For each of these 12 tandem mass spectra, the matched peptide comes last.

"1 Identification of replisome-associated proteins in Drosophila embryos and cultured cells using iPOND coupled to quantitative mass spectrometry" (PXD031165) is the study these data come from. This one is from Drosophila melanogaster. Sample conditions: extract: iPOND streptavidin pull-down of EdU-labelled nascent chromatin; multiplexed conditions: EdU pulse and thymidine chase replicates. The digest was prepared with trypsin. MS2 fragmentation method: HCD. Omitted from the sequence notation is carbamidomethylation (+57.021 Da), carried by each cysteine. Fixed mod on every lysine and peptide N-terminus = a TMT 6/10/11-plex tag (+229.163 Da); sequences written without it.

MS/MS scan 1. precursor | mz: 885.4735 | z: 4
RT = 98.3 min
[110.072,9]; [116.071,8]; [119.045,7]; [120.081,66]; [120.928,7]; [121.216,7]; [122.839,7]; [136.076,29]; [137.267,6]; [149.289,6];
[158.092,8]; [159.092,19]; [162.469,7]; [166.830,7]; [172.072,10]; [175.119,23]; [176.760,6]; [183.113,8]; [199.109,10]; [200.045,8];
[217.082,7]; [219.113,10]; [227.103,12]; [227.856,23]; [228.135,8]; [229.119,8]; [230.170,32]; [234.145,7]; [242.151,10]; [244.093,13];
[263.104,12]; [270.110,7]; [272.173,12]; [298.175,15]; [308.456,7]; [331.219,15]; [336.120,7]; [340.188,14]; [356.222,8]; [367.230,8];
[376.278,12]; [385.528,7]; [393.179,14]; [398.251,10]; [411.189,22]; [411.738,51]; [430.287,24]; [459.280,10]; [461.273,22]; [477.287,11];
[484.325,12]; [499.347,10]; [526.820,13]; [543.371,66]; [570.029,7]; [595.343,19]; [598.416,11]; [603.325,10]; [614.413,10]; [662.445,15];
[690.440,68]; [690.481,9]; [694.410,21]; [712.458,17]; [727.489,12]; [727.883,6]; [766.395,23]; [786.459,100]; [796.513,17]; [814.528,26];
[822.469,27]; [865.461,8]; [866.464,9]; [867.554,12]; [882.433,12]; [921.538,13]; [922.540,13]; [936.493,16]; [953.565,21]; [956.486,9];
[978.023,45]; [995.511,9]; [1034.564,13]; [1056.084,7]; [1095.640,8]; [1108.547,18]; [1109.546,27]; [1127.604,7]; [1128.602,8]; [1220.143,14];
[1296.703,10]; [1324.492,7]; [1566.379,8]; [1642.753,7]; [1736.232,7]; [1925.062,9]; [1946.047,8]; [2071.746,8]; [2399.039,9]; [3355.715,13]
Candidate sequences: {"TVLFPPTDANGEIPELYRPAEWLSEVIPR": 0.90}
Intensity explained: 34% | Backbone bonds with an ion: 13 of 28 | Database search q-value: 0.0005
Assigned peaks:
- 120.08: F immonium
- 136.08: Y immonium
- 158.09: y1-NH3
- 159.09: W immonium
- 175.12: y1
- 230.17: whole tag
- 272.17: y2
- 331.22: b1
- 340.19: internal EIP
- 411.19: internal PPTD
- 430.29: b2
- 484.33: y4
- 543.37: b3
- 662.45: a4
- 690.44: b4
- 978.02: y16++
- 1034.56: y17++
- 1127.60: y19++
- 1128.60: y9
- 1220.14: y21++
- 1296.70: y11

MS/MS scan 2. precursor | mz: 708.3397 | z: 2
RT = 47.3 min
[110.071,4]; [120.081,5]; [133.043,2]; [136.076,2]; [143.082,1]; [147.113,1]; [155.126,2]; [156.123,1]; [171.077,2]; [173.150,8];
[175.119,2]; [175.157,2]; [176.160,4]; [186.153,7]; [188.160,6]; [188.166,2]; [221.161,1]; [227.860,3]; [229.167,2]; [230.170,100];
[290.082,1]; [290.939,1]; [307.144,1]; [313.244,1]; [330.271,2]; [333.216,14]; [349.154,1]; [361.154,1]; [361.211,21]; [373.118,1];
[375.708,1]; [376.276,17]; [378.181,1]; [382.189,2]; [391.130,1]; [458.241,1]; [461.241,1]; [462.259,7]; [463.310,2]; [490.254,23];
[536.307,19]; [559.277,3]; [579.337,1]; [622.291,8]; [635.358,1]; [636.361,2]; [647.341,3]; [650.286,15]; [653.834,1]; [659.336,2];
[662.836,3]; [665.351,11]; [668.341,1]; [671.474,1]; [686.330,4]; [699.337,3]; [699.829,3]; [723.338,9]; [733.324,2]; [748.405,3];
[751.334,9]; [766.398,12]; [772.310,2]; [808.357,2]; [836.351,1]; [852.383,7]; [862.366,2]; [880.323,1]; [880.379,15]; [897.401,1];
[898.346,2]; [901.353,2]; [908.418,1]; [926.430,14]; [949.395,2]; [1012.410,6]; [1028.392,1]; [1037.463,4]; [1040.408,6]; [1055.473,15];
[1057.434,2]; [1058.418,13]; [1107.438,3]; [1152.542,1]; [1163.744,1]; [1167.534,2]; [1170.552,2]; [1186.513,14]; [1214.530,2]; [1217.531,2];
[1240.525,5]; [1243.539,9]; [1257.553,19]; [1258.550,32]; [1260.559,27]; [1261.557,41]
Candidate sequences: {"MECTECK": 0.99}
Intensity explained: 55% | Backbone bonds with an ion: 6 of 6 | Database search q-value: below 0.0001
Assigned peaks:
- 133.04: C(cam) immonium
- 230.17: whole tag
- 333.22: a1
- 361.21: b1
- 373.12: internal ECT-H2O
- 376.28: y1
- 391.13: internal ECT
- 462.26: a2
- 490.25: b2
- 536.31: y2
- 622.29: a3
- 647.34: y3-H2O
- 650.29: b3
- 665.35: y3
- 699.34: parent-H2O++
- 699.83: parent-NH3++
- 723.34: a4
- 733.32: b4-H2O
- 751.33: b4
- 766.40: y4
- 852.38: a5
- 862.37: b5-H2O
- 880.38: b5
- 908.42: y5-H2O
- 926.43: y5
- 1012.41: a6
- 1037.46: y6-H2O
- 1040.41: b6
- 1055.47: y6

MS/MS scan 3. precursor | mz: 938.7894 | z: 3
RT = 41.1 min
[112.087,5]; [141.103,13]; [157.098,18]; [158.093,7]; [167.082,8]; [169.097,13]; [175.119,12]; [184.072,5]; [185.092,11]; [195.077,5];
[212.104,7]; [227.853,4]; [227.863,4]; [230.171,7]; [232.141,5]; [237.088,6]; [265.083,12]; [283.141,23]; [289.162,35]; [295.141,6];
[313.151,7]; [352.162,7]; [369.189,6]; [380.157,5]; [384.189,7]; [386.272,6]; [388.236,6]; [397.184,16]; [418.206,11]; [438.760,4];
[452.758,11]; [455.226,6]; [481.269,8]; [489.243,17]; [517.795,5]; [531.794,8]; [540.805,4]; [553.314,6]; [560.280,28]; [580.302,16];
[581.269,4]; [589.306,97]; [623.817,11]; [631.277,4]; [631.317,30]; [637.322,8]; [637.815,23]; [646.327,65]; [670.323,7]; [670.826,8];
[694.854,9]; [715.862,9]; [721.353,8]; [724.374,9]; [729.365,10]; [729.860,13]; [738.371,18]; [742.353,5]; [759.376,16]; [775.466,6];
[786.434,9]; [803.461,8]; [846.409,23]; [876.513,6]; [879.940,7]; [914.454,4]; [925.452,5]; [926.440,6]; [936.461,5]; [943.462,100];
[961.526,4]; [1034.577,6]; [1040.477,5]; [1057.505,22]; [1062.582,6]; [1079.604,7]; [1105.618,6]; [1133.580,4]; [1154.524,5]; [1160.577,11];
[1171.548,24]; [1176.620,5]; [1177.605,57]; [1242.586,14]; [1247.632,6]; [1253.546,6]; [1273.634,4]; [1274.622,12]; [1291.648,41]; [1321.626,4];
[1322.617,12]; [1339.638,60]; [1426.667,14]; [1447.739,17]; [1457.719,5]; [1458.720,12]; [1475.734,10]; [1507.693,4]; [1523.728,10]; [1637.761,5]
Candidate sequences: {"RSASTATGTDNPSPANNPSQAAAEGGR": 0.99}
Intensity explained: 86% | Backbone bonds with an ion: 22 of 26 | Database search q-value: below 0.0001
Assigned peaks:
- 112.09: R-NH3 immonium
- 141.10: internal PA-CO
- 157.10: internal PS-CO
- 158.09: y1-NH3
- 167.08: internal PS-H2O
- 169.10: internal PA
- 175.12: y1
- 185.09: internal PS
- 212.10: internal NP
- 230.17: whole tag
- 232.14: y2
- 283.14: internal PAN
- 289.16: y3
- 295.14: internal PSQ-H2O
- 313.15: internal PSQ
- 384.19: internal PSQA
- 386.27: b1
- 397.18: internal PANN
- 418.21: y4
- 452.76: b7++
- 455.23: internal PSQAA
- 481.27: b8++
- 489.24: y5
- 531.79: b9++
- 560.28: y6
- 580.30: b10-H2O++
- 581.27: internal PSPANN
- 589.31: b10++
- 631.32: y7
- 637.32: b11-H2O++
- 637.82: b11-NH3++
- 646.33: b11++
- 670.32: y14++
- 670.83: y14++ isotope
- 694.85: b12++
- 729.37: b13-H2O++
- 729.86: b13-NH3++
- 738.37: b13++
- 742.35: y8-NH3
- 759.38: y8
- 775.47: a6
- 786.43: b6-NH3
- 803.46: b6
- 846.41: y9
- 925.45: y10-H2O
- 926.44: y10-NH3
- 936.46: b17++
- 943.46: y10
- 961.53: b8
- 1034.58: a9
- 1040.48: y11-NH3
- 1057.51: y11
- 1062.58: b9
- 1154.52: y12-NH3
- 1160.58: b10-NH3
- 1171.55: y12
- 1177.61: b10
- 1242.59: y13
- 1273.63: b11-H2O
- 1274.62: b11-NH3
- 1291.65: b11
- 1321.63: y14-H2O
- 1322.62: y14-NH3
- 1339.64: y14
- 1426.67: y15
- 1447.74: a13
- 1457.72: b13-H2O
- 1475.73: b13
- 1523.73: y16
- 1637.76: y17

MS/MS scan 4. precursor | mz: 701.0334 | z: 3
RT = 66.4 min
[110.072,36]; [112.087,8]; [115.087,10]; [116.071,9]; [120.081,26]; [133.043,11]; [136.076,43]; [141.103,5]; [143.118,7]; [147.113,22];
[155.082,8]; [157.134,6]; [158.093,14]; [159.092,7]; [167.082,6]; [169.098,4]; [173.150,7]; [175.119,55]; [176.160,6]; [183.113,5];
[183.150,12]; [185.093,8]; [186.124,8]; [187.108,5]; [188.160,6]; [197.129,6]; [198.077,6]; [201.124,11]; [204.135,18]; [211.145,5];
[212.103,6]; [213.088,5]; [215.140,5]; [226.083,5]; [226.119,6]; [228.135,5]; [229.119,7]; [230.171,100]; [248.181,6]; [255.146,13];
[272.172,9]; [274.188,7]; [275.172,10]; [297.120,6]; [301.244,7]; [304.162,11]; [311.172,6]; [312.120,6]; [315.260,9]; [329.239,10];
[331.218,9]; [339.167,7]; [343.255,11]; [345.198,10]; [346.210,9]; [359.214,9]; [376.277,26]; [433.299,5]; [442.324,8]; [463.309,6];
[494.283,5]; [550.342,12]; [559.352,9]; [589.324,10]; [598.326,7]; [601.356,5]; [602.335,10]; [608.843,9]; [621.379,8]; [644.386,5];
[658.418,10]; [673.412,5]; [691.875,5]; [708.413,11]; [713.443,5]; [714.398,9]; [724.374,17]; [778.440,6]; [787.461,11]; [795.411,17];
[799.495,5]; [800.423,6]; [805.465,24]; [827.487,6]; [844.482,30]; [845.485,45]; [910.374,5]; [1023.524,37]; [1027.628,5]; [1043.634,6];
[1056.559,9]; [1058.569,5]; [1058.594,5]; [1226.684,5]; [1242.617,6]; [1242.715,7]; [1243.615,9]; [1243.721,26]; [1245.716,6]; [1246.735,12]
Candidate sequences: {"TYTEALDICPSASSK": 0.99}
Intensity explained: 29% | Backbone bonds with an ion: 11 of 14 | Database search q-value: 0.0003
Assigned peaks:
- 133.04: C(cam) immonium
- 136.08: Y immonium
- 230.17: whole tag
- 331.22: b1
- 376.28: y1
- 463.31: y2
- 494.28: b2
- 550.34: y3
- 621.38: y4
- 708.41: y5
- 724.37: b4
- 787.46: y6-H2O
- 795.41: b5
- 805.47: y6
- 1023.52: b7

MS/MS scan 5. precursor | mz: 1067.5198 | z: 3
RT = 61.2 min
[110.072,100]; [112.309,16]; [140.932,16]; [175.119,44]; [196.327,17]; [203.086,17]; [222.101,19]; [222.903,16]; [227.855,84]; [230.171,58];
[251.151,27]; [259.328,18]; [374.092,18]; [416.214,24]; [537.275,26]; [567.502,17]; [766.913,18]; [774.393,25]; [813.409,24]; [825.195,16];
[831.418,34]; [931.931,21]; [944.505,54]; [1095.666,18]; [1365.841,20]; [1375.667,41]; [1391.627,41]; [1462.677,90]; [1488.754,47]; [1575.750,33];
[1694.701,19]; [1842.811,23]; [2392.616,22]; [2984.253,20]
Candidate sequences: {"SSNQQGIETSNIHLANSSTANNWVENR": 0.90}
Intensity explained: 59% | Backbone bonds with an ion: 9 of 26 | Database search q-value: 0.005
Assigned peaks:
- 110.07: H immonium
- 175.12: y1
- 230.17: whole tag
- 251.15: internal IH
- 416.21: internal TSNI
- 774.39: b5
- 813.41: b13++
- 831.42: b6
- 944.51: b7
- 1375.67: b11
- 1391.63: y12
- 1462.68: y13
- 1488.75: b12
- 1575.75: y14

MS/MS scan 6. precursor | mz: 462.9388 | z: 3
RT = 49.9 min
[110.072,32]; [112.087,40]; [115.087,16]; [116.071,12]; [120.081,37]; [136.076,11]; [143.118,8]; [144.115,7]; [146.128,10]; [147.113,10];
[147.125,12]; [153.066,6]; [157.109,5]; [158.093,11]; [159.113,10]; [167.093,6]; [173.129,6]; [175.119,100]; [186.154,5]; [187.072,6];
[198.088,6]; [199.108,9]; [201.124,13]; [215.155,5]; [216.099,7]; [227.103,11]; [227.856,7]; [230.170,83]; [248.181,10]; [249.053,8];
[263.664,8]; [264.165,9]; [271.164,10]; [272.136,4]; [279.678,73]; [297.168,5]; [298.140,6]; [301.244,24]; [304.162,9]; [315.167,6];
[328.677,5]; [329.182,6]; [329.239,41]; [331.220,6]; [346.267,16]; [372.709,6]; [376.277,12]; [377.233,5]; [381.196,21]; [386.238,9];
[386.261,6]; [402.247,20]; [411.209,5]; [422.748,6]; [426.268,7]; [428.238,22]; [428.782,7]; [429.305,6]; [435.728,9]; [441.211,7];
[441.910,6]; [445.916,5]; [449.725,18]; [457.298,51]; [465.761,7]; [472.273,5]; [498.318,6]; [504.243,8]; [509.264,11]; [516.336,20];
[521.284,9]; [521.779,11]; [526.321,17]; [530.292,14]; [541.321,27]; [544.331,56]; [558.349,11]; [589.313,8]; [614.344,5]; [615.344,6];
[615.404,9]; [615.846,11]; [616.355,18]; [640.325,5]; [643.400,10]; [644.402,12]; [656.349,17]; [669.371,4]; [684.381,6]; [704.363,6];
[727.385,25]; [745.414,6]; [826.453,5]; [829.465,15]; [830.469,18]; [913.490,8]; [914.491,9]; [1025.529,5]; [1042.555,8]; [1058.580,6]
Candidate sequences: {"VQSVADLNRR": 0.99}
Intensity explained: 54% | Backbone bonds with an ion: 7 of 9 | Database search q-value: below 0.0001
Assigned peaks:
- 112.09: R-NH3 immonium
- 157.11: y1-H2O
- 158.09: y1-NH3
- 175.12: y1
- 187.07: internal AD
- 198.09: internal QS-H2O
- 216.10: internal QS
- 230.17: whole tag
- 271.16: y4-NH3++
- 279.68: y4++
- 301.24: a1
- 315.17: internal QSV
- 328.68: y5-NH3++
- 329.24: b1
- 331.22: y2
- 372.71: y6++
- 428.24: y3-NH3
- 429.31: a2
- 457.30: b2
- 465.76: y8++
- 516.34: a3
- 526.32: b3-H2O
- 541.32: y4-NH3
- 544.33: b3
- 558.35: y4
- 615.40: a4
- 643.40: b4
- 656.35: y5-NH3
- 727.39: y6-NH3
- 826.45: y7-NH3
- 829.47: b6
- 913.49: y8-NH3
- 914.49: y8-NH3 isotope
- 1058.58: y9

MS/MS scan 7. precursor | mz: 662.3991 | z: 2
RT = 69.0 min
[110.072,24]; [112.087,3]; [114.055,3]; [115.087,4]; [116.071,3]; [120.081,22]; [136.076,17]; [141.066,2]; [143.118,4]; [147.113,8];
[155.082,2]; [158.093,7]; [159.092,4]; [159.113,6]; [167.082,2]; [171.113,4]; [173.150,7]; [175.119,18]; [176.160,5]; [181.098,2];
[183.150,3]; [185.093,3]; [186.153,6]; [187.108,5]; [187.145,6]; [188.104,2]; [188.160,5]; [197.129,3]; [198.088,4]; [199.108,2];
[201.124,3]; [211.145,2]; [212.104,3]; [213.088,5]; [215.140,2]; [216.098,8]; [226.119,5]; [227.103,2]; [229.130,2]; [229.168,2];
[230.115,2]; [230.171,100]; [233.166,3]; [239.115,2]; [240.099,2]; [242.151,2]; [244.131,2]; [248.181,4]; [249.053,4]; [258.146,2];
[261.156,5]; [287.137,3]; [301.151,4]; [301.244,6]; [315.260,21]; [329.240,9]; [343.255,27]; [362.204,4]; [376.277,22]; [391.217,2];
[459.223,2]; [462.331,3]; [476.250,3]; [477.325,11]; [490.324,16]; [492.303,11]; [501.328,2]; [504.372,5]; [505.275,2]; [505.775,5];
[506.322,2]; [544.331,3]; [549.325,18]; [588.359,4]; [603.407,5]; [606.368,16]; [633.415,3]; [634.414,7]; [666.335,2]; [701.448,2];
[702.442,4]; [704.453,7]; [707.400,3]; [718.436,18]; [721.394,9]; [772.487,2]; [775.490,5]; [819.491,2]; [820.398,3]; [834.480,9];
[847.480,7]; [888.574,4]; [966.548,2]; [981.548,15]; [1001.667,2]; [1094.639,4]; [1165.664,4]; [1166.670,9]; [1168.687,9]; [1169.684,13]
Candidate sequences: {"IFLDETK": 0.99}
Intensity explained: 44% | Backbone bonds with an ion: 6 of 6 | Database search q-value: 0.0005
Assigned peaks:
- 120.08: F immonium
- 230.17: whole tag
- 315.26: a1
- 343.26: b1
- 376.28: y1
- 462.33: a2
- 477.33: y2
- 490.32: b2
- 588.36: y3-H2O
- 603.41: b3
- 606.37: y3
- 718.44: b4
- 721.39: y4
- 834.48: y5
- 847.48: b5
- 981.55: y6

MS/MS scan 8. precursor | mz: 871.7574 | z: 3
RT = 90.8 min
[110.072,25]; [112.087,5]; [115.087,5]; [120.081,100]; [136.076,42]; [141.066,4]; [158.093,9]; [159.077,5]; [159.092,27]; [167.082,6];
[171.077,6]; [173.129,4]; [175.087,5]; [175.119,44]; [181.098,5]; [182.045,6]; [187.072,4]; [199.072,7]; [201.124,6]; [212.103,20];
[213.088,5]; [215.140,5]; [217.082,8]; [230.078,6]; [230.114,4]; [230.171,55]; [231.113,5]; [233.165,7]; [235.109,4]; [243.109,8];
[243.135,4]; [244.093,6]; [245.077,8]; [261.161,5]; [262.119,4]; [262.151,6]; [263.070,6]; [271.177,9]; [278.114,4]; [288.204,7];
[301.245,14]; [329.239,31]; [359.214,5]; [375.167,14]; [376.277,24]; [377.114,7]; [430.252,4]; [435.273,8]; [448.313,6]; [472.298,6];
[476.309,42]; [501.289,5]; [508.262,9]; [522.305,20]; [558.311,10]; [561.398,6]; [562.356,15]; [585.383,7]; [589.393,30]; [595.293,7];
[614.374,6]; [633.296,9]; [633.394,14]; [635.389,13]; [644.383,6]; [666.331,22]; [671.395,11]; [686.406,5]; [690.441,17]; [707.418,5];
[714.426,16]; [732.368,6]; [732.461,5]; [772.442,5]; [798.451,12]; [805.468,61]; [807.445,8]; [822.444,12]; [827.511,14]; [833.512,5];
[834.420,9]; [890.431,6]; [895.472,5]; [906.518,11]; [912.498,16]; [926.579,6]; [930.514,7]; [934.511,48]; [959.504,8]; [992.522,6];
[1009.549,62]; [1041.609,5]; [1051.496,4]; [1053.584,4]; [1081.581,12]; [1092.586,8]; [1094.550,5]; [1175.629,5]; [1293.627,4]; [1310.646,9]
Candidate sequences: {"VFITDEFNDM(+15.99)M(+15.99)PNYLSFIR": 0.99}
Intensity explained: 66% | Backbone bonds with an ion: 16 of 18 | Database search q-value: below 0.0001
Assigned peaks:
- 112.09: R-NH3 immonium
- 120.08: F immonium
- 136.08: Y immonium
- 158.09: y1-NH3
- 173.13: internal LS-CO
- 175.12: y1
- 199.07: internal TD-H2O
- 201.12: internal LS
- 212.10: internal PN
- 215.14: internal IT
- 217.08: internal TD
- 230.08: internal ND
- 230.17: whole tag
- 233.17: internal FI-CO
- 235.11: internal SF
- 245.08: internal DE
- 261.16: internal FI
- 262.12: internal FN
- 263.07: internal DM(+15.99)
- 271.18: y2-NH3
- 278.11: internal NY
- 288.20: y2
- 301.25: a1
- 329.24: b1
- 375.17: internal PNY
- 377.11: internal NDM(+15.99)
- 435.27: y3
- 448.31: a2
- 476.31: b2
- 522.31: y4
- 561.40: a3
- 589.39: b3
- 635.39: y5
- 690.44: b4
- 798.45: y6
- 805.47: b5
- 895.47: y7-NH3
- 906.52: a6
- 912.50: y7
- 934.51: b6
- 992.52: y8-NH3
- 1009.55: y8
- 1053.58: a7
- 1081.58: b7
- 1092.59: y9-CH4SO
- 1293.63: b9-NH3
- 1310.65: b9

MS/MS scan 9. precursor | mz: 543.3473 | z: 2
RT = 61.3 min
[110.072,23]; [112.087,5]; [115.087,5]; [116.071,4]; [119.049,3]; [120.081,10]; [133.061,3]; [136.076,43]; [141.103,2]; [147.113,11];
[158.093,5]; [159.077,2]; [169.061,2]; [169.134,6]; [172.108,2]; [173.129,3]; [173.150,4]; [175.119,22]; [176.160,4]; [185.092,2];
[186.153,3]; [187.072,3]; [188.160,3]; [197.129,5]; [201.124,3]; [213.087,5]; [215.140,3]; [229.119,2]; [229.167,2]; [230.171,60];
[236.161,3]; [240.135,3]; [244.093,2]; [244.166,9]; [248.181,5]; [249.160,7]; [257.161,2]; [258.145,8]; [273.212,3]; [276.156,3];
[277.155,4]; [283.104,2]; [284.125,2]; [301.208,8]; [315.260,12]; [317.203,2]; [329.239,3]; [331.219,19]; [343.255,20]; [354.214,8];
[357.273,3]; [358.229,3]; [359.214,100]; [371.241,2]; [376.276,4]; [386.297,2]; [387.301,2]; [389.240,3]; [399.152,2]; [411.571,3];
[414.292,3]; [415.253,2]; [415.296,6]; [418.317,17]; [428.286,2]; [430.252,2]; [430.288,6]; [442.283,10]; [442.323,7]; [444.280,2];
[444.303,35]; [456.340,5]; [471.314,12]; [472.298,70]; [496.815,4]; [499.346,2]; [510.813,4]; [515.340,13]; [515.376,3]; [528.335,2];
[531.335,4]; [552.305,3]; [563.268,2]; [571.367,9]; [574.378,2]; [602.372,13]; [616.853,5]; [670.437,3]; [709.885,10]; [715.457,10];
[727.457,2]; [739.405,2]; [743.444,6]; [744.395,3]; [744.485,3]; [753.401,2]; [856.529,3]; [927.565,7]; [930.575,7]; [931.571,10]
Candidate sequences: {"ITSALPVR": 0.98}
Intensity explained: 26% | Backbone bonds with an ion: 6 of 7 | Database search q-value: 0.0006
Assigned peaks:
- 112.09: R-NH3 immonium
- 158.09: y1-NH3
- 175.12: y1
- 230.17: whole tag
- 257.16: y2-NH3
- 315.26: a1
- 343.26: b1
- 354.21: y3-NH3
- 371.24: y3
- 444.30: b2
- 531.34: b3
- 574.38: a4
- 602.37: b4
- 715.46: b5
- 743.44: y7

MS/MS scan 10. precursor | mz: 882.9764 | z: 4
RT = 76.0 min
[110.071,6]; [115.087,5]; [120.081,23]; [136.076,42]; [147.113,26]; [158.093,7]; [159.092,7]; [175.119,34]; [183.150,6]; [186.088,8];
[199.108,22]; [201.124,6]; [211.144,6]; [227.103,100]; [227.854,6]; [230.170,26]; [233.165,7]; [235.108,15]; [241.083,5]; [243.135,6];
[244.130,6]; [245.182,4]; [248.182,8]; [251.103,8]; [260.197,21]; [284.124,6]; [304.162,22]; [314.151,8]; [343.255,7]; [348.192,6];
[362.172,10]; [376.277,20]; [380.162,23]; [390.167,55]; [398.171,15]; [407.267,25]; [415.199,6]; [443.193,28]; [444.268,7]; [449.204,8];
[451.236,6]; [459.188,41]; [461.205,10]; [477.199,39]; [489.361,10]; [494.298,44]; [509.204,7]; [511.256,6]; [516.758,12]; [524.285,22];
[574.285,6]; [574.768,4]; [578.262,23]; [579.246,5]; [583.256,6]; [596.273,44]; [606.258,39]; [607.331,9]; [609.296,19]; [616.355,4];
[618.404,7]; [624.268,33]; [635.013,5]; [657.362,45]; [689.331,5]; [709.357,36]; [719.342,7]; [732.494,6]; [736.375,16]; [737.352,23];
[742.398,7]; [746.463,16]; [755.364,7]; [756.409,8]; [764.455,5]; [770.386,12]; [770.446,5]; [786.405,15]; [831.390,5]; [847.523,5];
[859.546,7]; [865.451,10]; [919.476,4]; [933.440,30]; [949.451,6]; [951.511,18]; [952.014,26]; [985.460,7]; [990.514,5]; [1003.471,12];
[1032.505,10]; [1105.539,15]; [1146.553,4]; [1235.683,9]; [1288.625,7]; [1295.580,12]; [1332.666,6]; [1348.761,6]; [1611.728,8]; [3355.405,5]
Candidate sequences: {"LEGSSDDVNAAILIPGENGVISVSDDKTVR": 0.90}
Intensity explained: 13% | Backbone bonds with an ion: 12 of 29 | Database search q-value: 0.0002
Assigned peaks:
- 158.09: y1-NH3
- 175.12: y1
- 230.17: whole tag
- 343.26: b1
- 616.36: b4
- 732.49: y4
- 847.52: y5
- 933.44: b7
- 951.51: y16++
- 952.01: y16++ isotope
- 1032.51: b8
- 1146.55: b9
- 1235.68: y9
- 1288.63: b11
- 1348.76: y10

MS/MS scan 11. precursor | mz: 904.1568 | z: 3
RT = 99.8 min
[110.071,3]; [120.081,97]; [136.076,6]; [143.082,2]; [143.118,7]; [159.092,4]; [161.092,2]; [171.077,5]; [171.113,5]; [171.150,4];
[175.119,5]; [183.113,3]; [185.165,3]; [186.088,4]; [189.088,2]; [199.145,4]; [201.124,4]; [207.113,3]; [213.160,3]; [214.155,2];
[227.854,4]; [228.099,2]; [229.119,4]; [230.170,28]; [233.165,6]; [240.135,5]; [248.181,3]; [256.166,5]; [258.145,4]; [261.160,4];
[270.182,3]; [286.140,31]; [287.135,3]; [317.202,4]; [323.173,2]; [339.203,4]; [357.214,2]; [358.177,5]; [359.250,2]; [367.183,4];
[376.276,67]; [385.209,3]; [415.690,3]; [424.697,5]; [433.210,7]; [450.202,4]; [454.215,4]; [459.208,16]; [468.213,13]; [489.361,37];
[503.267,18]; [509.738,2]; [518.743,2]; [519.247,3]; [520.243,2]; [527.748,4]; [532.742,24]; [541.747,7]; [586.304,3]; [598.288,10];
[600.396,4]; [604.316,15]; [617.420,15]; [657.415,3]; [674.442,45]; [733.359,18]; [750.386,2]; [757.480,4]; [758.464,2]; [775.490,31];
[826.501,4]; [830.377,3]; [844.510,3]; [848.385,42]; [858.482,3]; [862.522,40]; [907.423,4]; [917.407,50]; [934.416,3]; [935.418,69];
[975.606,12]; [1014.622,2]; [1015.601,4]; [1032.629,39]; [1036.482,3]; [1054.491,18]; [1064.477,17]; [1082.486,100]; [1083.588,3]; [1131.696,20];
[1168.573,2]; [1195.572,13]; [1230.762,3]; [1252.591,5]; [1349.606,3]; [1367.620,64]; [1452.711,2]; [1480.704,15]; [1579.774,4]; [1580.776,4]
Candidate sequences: {"SGETEDSFIGDLVVGLSTGQIK": 0.99}
Intensity explained: 86% | Backbone bonds with an ion: 20 of 21 | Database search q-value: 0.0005
Assigned peaks:
- 120.08: F immonium
- 143.12: internal IG-CO
- 161.09: internal ST-CO
- 171.08: internal ST-H2O
- 171.11: internal IG
- 171.15: internal VV-CO
- 183.11: internal LS-H2O
- 185.17: internal LV-CO
- 186.09: internal GQ
- 189.09: internal ST
- 199.15: internal VV
- 201.12: internal LS
- 213.16: internal LV
- 229.12: internal DL
- 230.17: whole tag
- 233.17: internal FI-CO
- 240.14: internal GLS-H2O
- 256.17: internal VVG
- 258.15: internal GLS
- 261.16: internal FI
- 270.18: internal VGL
- 286.14: internal IGD
- 287.14: internal TGQ
- 317.20: b1
- 357.21: internal VGLS
- 359.25: y1-NH3
- 376.28: y1
- 385.21: internal GDLV
- 433.21: internal FIGD
- 489.36: y2
- 503.27: b3
- 586.30: b4-H2O
- 600.40: y3-NH3
- 604.32: b4
- 617.42: y3
- 657.42: y4-NH3
- 674.44: y4
- 733.36: b5
- 757.48: y5-H2O
- 775.49: y5
- 830.38: b6-H2O
- 844.51: y6-H2O
- 848.39: b6
- 862.52: y6
- 907.42: a7
- 917.41: b7-H2O
- 935.42: b7
- 975.61: y7
- 1014.62: y8-H2O
- 1015.60: y8-NH3
- 1032.63: y8
- 1054.49: a8
- 1064.48: b8-H2O
- 1082.49: b8
- 1131.70: y9
- 1195.57: b9
- 1230.76: y10
- 1252.59: b10
- 1349.61: b11-H2O
- 1367.62: b11
- 1452.71: a12
- 1480.70: b12
- 1579.77: b13
- 1580.78: b13 isotope

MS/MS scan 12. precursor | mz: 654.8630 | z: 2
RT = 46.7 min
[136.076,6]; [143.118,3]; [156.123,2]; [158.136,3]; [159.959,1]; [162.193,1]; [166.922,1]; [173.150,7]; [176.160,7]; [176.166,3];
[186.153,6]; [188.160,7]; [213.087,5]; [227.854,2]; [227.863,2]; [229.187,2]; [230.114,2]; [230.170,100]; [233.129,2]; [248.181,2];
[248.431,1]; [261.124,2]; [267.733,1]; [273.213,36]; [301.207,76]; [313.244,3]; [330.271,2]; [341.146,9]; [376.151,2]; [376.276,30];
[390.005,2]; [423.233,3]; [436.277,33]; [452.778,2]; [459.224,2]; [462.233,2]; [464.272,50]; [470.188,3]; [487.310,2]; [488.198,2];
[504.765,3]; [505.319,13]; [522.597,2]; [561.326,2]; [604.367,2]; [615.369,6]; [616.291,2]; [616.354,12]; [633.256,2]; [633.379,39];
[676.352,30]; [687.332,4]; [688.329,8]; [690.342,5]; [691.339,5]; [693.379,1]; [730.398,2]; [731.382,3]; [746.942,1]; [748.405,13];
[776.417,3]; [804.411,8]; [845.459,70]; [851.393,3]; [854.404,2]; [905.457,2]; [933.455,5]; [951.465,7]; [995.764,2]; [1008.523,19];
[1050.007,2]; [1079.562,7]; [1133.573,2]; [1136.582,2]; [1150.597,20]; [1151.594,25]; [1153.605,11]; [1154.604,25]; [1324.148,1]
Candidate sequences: {"AYPDQEK": 0.99}
Intensity explained: 74% | Backbone bonds with an ion: 6 of 6 | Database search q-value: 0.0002
Assigned peaks:
- 136.08: Y immonium
- 213.09: internal PD
- 230.17: whole tag
- 233.13: internal YP-CO
- 261.12: internal YP
- 273.21: a1
- 301.21: b1
- 341.15: internal PDQ
- 376.15: internal YPD
- 376.28: y1
- 423.23: y5++
- 436.28: a2
- 464.27: b2
- 470.19: internal PDQE
- 487.31: y2-H2O
- 504.77: y6++
- 505.32: y2
- 561.33: b3
- 615.37: y3-H2O
- 616.35: y3-NH3
- 633.38: y3
- 676.35: b4
- 730.40: y4-H2O
- 731.38: y4-NH3
- 748.41: y4
- 776.42: a5
- 804.41: b5
- 845.46: y5
- 905.46: a6
- 933.46: b6
- 1008.52: y6